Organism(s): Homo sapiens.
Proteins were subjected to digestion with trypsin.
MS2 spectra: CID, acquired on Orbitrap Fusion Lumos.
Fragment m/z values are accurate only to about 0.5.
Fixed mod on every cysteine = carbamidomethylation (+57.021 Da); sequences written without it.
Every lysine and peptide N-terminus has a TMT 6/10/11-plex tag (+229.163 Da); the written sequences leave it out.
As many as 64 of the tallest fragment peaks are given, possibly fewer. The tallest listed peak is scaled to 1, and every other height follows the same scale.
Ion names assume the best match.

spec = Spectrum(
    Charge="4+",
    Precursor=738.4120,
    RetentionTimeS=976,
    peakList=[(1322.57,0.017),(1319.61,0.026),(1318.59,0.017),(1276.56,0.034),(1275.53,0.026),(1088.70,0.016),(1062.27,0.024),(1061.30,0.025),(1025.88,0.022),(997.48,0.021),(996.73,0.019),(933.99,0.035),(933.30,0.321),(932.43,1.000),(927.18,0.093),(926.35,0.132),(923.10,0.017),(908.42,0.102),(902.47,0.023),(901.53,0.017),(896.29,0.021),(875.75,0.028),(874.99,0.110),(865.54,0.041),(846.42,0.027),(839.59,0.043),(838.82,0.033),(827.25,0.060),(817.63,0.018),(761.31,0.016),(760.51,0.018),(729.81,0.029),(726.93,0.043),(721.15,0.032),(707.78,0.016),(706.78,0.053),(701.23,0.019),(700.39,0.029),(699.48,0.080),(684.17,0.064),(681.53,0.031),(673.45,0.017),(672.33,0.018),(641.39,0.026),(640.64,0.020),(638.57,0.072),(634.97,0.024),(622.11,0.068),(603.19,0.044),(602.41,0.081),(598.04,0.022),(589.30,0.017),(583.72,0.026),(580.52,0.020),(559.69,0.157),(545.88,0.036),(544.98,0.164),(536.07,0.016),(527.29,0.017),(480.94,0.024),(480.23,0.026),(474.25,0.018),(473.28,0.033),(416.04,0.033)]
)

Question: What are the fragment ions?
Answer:
473.28  y2
544.98  y5²⁺ or b8³⁺
559.69  y8³⁺
602.41  y6²⁺
638.57  b7²⁺
896.29  y9²⁺
902.47  b4
932.43  b10²⁺
1061.30  b12²⁺
1275.53  b7

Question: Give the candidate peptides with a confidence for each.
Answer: GEKEEEDKDDEEKPK 99%

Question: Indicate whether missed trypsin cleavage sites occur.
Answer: The chain stayed uncut after K3 and K8, which makes 2.

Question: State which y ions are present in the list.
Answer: y2, y6, y8 and y9.

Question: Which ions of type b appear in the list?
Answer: b4, b7, b10 and b12.